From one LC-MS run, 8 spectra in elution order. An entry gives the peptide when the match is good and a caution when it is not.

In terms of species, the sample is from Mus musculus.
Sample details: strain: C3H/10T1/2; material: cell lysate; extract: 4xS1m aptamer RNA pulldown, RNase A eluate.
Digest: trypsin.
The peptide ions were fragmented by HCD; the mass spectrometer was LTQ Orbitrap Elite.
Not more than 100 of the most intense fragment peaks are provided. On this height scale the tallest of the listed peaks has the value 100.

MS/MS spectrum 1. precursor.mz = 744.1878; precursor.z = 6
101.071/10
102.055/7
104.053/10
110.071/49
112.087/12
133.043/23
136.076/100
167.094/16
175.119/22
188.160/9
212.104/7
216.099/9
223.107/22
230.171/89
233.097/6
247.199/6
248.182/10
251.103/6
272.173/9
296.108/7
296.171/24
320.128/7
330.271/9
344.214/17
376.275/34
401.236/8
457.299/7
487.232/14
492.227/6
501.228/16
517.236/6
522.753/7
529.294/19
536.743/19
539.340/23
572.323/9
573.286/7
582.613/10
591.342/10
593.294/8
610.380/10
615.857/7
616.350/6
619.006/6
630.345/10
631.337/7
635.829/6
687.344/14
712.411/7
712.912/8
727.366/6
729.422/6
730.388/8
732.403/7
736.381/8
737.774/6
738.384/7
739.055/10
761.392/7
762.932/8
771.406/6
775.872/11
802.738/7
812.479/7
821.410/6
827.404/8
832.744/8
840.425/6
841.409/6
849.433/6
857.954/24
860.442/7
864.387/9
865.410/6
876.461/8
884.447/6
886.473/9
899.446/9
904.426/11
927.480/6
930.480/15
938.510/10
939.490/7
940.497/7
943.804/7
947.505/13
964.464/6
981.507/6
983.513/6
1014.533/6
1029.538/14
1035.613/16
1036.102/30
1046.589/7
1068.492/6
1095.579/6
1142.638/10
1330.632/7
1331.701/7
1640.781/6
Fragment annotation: 101.071 [Imm-Q], 102.055 [Imm-E], 104.053 [Imm-M], 112.087 [Imm-R-NH3], 133.043 [Imm-C(cam)], 136.076 [Imm-Y], 230.171 [cleaved tag], 320.128 [int. STM], 344.214 [b1], 376.275 [y1], 401.236 [b2], 529.294 [b3], 539.340 [y2], 610.380 [y3], 630.345 [b4], 727.366 [b5-NH3], 857.954 [y11-H2O 2+], 884.447 [y5], 904.426 [b6], 981.507 [y6]
Top hit: (+229.16)-NGQTNC(+57.02)YQSYSTMSITDC(+57.02)RETGSSK(+229.16)YPNC(+57.02)AYK(+229.16) at M+1
Probability: 90%
Molecular formula: C178[13C]12H295N48[15N]3O64S4
Calculated mass: 4458.0593 Da
Protein's organism: Bos taurus
Observed mass: 4459.083 Da (M+1 peak)

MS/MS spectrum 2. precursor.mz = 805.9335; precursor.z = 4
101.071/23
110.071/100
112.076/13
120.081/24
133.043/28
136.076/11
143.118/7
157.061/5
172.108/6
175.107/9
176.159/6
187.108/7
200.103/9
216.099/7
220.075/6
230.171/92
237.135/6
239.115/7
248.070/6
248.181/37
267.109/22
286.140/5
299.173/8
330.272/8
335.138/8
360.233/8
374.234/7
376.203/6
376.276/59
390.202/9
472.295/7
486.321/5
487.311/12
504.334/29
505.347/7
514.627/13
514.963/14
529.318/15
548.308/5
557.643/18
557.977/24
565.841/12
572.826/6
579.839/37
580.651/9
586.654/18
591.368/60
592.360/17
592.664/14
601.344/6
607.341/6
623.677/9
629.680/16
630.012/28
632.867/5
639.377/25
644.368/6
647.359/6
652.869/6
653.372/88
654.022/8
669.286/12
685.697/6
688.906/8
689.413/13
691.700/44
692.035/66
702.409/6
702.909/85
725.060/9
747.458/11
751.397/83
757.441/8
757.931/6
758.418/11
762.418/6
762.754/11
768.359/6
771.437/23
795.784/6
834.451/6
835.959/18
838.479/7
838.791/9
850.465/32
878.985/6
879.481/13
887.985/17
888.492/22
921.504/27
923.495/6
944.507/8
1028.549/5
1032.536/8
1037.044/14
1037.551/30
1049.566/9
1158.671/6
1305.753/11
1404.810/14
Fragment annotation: -
Top hit: no peptide assigned
Observed mass: 3219.705 Da

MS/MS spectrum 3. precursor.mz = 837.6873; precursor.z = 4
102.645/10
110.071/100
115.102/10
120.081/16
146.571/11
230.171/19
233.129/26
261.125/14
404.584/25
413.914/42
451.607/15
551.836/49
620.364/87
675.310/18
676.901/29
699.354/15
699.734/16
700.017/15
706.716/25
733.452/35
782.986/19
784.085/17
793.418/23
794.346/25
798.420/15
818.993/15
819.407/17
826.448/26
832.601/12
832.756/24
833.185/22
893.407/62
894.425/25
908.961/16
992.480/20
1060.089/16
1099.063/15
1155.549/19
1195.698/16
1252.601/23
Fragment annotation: 110.071 [Imm-H], 120.081 [Imm-F], 230.171 [cleaved tag], 233.129 [int. PY-CO], 261.125 [int. PY], 413.914 [b7 3+], 451.607 [b8 3+], 551.836 [b6 2+], 620.364 [b7 2+], 675.310 [y12-NH3 2+], 676.901 [b8 2+], 733.452 [b9 2+], 782.986 [b10 2+], 833.185 [prec-H2O 4+], 893.407 [y8], 992.480 [y9], 1155.549 [y10], 1252.601 [y11]
Top hit: (+229.16)-TTQANK(+229.16)HIIVAC(+57.02)EGNPYVPVHFDASV and a sodium ion in place of a proton (+21.982 Da), position not fixed by the fragments
Probability: 40%
Observed mass: 3346.720 Da

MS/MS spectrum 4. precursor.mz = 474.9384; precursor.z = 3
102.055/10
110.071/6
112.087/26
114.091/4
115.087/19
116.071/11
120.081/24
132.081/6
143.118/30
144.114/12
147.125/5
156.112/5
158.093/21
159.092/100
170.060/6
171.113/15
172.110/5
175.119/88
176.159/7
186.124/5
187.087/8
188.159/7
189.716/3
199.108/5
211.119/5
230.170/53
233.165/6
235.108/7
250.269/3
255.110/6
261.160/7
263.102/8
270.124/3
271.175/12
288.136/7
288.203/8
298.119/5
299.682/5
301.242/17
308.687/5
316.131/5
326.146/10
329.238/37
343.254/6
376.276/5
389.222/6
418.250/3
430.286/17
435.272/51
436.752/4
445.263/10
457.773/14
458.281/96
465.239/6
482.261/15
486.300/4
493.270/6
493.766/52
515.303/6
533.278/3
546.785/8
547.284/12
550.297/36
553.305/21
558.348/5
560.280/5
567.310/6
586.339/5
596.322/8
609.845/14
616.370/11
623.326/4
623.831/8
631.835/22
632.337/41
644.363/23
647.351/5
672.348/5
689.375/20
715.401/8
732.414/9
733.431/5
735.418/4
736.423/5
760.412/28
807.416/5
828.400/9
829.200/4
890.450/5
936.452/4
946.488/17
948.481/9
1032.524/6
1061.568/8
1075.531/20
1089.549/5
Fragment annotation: 102.055 [Imm-E], 112.087 [Imm-R-NH3], 120.081 [Imm-F], 158.093 [y1-NH3], 159.092 [Imm-W], 175.119 [y1], 230.170 [cleaved tag], 233.165 [int. FL-CO], 235.108 [int. DF-CO], 261.160 [int. FL], 263.102 [int. DF], 271.175 [y2-NH3], 288.136 [int. EW-CO], 288.203 [y2], 298.119 [int. EW-H2O], 301.242 [a1], 316.131 [int. EW], 329.238 [b1], 389.222 [y6 2+], 418.250 [y3-NH3], 430.286 [a2], 435.272 [y3], 458.281 [b2], 482.261 [y7 2+], 493.766 [b6 2+], 533.278 [y4-NH3], 546.785 [y8 2+], 547.284 [y8 2+ M+1], 550.297 [y4], 616.370 [a3], 644.363 [b3], 689.375 [y5-NH3], 715.401 [b4], 760.412 [y6-NH3], 946.488 [y7-NH3], 1075.531 [y8-NH3]
Top hit: (+229.16)-VEWARDFLR at M+2
Probability: 99%
Molecular formula: C63[13C]4H102N17[15N]O16
Calculated mass: 1419.7826 Da
Protein's organism: Mus musculus
Observed mass: 1421.793 Da (M+2 peak)

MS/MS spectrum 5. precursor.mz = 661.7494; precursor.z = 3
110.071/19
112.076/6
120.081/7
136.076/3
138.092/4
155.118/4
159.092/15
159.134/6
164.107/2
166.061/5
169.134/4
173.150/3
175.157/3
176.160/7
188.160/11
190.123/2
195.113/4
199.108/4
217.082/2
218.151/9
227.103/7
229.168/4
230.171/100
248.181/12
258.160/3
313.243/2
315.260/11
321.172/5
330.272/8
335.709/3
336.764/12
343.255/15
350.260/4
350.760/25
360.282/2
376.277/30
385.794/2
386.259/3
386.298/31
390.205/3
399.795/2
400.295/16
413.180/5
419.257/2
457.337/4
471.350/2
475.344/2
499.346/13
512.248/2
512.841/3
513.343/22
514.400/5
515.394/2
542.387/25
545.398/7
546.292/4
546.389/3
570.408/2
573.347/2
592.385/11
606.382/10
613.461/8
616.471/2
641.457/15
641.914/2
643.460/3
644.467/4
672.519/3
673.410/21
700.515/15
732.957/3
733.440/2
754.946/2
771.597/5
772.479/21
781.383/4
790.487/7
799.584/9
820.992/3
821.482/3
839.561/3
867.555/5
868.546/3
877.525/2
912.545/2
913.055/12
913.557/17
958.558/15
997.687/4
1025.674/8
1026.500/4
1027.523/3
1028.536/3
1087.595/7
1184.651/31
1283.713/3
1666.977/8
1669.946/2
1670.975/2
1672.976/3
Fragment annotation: 159.092 [Imm-W], 230.171 [cleaved tag], 315.260 [a1], 343.255 [b1], 350.760 [b2 2+], 376.277 [y1], 400.295 [b3 2+], 413.180 [int. PEW], 457.337 [y2-H2O], 475.344 [y2], 512.248 [int. VPEW], 513.343 [b5 2+], 606.382 [b6 2+], 672.519 [a2], 673.410 [y4], 700.515 [b2], 754.946 [b9 2+], 772.479 [y5], 799.584 [b3], 820.992 [y10 2+], 958.558 [y6], 997.687 [a5], 1025.674 [b5], 1087.595 [y7], 1184.651 [y8], 1283.713 [y9]
Top hit: (+229.16)-LK(+229.16)VPEWVD(-18.01)TVK(+229.16)
Probability: 65%
Other contenders: (+229.16)-LK(+229.16)VPEWVDT(-18.01)VK(+229.16) (25%)
Protein's organism: Mus musculus
Observed mass: 1982.226 Da

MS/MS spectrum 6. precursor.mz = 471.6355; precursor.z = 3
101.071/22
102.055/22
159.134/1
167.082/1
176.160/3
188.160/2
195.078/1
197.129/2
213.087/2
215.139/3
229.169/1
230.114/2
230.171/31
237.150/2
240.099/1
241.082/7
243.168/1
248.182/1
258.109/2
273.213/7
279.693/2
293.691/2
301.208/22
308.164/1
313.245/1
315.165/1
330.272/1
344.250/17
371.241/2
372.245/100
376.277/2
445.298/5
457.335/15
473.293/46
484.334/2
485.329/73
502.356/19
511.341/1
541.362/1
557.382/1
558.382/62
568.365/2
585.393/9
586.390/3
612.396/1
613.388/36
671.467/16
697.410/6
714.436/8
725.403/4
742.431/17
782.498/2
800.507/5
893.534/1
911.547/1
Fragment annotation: 101.071 [Imm-Q], 102.055 [Imm-E], 230.114 [int. QE-CO], 230.171 [cleaved tag], 240.099 [int. QE-H2O], 258.109 [int. QE], 273.213 [a1], 279.693 [y3 2+], 301.208 [b1], 344.250 [a2], 372.245 [b2], 376.277 [y1], 445.298 [y2], 457.335 [a3], 485.329 [b3], 558.382 [y3], 585.393 [a4], 613.388 [b4], 671.467 [y4], 714.436 [a5], 725.403 [b5-NH3], 742.431 [b5], 782.498 [y5-H2O], 800.507 [y5], 911.547 [y6-NH3]
Top hit: (+229.16)-AALQELLS(-18.01)K(+229.16)
Probability: 90%
Molecular formula: C59[13C]8H115N13[15N]2O17
Calculated mass: 1411.8804 Da
Protein's organism: Mus musculus
Observed mass: 1411.885 Da

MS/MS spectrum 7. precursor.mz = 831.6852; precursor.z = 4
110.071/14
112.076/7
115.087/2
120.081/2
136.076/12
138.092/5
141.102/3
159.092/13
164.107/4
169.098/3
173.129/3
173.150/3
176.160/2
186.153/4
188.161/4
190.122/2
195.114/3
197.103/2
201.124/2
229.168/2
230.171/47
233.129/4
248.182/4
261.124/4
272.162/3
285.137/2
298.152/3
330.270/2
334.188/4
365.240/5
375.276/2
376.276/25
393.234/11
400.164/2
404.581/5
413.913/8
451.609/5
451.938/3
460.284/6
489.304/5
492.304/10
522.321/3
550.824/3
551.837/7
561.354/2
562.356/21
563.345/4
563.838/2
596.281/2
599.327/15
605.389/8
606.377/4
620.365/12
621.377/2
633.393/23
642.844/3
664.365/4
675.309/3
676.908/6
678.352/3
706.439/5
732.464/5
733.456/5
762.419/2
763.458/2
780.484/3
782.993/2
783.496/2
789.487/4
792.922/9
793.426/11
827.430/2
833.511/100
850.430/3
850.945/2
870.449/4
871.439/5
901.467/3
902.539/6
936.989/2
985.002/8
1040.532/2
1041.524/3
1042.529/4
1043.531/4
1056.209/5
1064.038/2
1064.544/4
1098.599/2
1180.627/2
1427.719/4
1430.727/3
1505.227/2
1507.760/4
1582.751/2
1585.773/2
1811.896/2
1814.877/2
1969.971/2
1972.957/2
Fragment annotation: -
Top hit: no confident match
Observed mass: 3322.712 Da

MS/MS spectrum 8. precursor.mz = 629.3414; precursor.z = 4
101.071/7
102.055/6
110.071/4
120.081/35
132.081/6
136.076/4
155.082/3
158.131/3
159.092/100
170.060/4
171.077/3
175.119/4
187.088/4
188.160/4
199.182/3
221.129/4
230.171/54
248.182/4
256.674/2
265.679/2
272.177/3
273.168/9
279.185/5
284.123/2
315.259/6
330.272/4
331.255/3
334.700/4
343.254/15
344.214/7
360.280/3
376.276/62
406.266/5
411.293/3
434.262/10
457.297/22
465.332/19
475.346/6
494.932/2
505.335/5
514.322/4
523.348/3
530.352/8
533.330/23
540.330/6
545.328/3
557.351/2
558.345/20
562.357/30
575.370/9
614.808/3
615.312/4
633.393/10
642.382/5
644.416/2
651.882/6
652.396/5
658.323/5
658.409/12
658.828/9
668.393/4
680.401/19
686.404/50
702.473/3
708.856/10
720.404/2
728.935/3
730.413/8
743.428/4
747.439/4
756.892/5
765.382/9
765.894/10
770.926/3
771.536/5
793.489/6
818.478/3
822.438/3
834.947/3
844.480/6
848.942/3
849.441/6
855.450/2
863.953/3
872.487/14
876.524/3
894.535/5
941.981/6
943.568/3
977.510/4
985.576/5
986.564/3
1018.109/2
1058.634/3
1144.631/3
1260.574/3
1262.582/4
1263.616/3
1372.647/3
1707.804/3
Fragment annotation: 101.071 [Imm-Q], 159.092 [Imm-W], 230.171 [cleaved tag], 273.168 [y2-NH3 2+], 315.259 [a1], 343.254 [b1], 376.276 [y1], 457.297 [b2], 530.352 [a3], 540.330 [b3-H2O], 545.328 [y2-NH3], 558.345 [b3], 562.357 [y2], 614.808 [y9 2+], 615.312 [y9 2+ M+1], 633.393 [y3], 658.323 [y10 2+], 658.409 [a4], 668.393 [b4-H2O], 686.404 [b4], 708.856 [y11 2+], 730.413 [y4-NH3], 747.439 [y4], 756.892 [y12-NH3 2+], 765.382 [y12 2+], 818.478 [y5], 855.450 [b5-NH3], 872.487 [b5], 985.576 [b6]
Top hit: (+229.16)-INTQWLLTSGTTEANAWK(+229.16) plus a sodium ion in place of a proton (+21.982 Da), site not determined
Probability: 90%
Protein's organism: Streptomyces avidinii
Observed mass: 2513.336 Da